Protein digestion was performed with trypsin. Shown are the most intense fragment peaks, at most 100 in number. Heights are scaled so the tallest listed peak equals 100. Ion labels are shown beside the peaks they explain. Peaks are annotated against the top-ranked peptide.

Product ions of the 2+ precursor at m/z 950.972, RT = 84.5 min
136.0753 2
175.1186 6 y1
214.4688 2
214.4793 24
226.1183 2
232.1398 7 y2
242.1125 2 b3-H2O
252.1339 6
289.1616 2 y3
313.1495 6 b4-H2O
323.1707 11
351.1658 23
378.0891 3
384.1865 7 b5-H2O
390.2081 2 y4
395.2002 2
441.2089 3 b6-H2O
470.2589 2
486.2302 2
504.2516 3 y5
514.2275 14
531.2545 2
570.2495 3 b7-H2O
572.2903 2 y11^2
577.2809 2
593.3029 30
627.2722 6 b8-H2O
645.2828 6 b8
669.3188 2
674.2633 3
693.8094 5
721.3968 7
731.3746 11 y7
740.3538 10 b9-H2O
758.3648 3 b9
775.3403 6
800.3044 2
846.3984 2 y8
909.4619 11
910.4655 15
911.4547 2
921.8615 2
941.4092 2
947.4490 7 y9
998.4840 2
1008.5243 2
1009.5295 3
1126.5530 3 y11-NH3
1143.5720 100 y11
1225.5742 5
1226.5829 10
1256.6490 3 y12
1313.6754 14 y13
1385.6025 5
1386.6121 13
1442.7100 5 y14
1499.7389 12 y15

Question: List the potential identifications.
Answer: SATAAGEGLPVTN(+0.98)NINTGGR
Posterior probability: 0.95

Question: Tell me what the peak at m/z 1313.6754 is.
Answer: mz=1313.6754; ion=y13; description=the last 13 residues (GLPVTNNINTGGR), charge 1+

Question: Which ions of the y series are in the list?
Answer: y1, y2, y3, y4, y5, y7, y8, y9, y11, y12, y13, y14 and y15.

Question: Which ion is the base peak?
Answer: The signal at m/z 1143.5720 is annotated y11: the last 11 residues (PVTNNINTGGR), charge 1+.

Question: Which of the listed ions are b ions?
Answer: b8 and b9.